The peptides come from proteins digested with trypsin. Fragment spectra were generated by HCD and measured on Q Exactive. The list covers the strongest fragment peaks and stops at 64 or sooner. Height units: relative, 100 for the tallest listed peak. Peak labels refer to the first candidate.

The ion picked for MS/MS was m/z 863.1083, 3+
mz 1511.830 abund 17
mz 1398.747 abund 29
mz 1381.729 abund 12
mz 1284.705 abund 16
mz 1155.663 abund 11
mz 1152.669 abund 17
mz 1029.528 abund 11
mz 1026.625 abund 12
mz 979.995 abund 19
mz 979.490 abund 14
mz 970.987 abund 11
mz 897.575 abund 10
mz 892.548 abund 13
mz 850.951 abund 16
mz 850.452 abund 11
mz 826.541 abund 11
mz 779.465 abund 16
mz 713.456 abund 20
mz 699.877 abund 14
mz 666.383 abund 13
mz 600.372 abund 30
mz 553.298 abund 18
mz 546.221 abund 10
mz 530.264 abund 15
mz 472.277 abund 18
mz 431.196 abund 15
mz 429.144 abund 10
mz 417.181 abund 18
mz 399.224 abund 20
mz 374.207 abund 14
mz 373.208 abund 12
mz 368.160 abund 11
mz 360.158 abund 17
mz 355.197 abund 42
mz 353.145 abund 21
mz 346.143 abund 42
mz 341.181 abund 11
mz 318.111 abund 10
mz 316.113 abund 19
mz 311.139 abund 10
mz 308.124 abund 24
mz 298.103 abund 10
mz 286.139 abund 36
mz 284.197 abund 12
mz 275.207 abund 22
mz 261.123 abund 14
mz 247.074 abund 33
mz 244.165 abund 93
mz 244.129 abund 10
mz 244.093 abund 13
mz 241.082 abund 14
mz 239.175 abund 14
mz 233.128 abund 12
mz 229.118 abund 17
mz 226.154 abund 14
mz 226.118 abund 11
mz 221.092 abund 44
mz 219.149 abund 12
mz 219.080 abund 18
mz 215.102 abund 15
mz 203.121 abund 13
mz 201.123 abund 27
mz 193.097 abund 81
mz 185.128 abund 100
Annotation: b2 at 185.128, y2-18 at 226.154, y2 at 244.165, b3 at 284.197, int AVD at 286.139, int VDM at 346.143, y3-18 at 355.197, y3 at 373.208, b4 at 399.224, int AVDM at 417.181, y4 at 472.277, b5 at 530.264, y5 at 600.372, y6 at 713.456, y7 at 826.541, y8 at 897.575, y17-18(2+) at 970.987, y17(2+) at 979.995, y9 at 1026.625, y18(2+) at 1029.528
What it could be:
#1 IAVDMVDEGM(ox)INEQEALLKVEPK 0.98
PTMs: oxidation on M10 | Precursor error: +4.2 ppm | Share of listed intensity explained: 42% | Bond coverage: 13 of 22 | Measured neutral mass: 2586.303 Da | Order taken from the database: I1-A2, D7-Q14, P22-K23